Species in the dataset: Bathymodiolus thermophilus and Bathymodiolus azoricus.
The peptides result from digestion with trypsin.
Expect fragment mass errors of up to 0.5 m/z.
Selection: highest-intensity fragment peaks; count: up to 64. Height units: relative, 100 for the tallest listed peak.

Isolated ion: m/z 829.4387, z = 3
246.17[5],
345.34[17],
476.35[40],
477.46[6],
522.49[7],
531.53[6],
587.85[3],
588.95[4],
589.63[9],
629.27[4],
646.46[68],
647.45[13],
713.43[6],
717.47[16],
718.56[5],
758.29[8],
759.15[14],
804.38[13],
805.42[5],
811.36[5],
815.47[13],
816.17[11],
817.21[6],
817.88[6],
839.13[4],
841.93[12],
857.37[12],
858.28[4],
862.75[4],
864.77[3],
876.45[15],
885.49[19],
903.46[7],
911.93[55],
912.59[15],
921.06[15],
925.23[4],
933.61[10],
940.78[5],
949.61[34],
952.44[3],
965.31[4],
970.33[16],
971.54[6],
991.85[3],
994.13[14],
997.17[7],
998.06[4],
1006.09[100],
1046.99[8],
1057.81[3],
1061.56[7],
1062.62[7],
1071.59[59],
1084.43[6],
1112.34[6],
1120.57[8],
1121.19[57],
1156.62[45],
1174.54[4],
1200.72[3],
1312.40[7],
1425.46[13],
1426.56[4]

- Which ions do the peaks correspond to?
  246.17 [y2], 345.34 [y3], 476.35 [y4], 477.46 [y4 isotope], 531.53 [y10++], 587.85 [y11++], 589.63 [y5], 646.46 [y6], 647.45 [y6 isotope], 713.43 [b13++], 717.47 [y7], 718.56 [y7 isotope], 758.29 [b7], 759.15 [y14++], 804.38 [y8], 805.42 [y8 isotope], 815.47 [y15++], 841.93 [b15++], 857.37 [b8], 858.28 [b8 isotope], 876.45 [b16-H2O++], 885.49 [b16++], 911.93 [b17-H2O++], 933.61 [y9], 949.61 [b18++], 970.33 [b9], 994.13 [y18++], 997.17 [b19-H2O++], 1006.09 [b19++], 1061.56 [y10], 1062.62 [b20-H2O++], 1071.59 [b20++], 1084.43 [b10], 1121.19 [b21++], 1156.62 [b22++], 1174.54 [y11]

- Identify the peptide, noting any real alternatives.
  AESLVEEVINDIIQESAGIMVAR
Reliability: 0.90

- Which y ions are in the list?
  y2, y3, y4, y5, y6, y7, y8, y9, y10, y11, y14, y15 and y18.

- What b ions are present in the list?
  b7, b8, b9, b10, b13, b15, b16, b18, b19, b20, b21 and b22.

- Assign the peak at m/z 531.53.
  Ion y10++ is the peak at m/z 531.53: the last 10 residues (QESAGIMVAR), charge 2+.

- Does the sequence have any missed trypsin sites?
  Missed cleavages: none.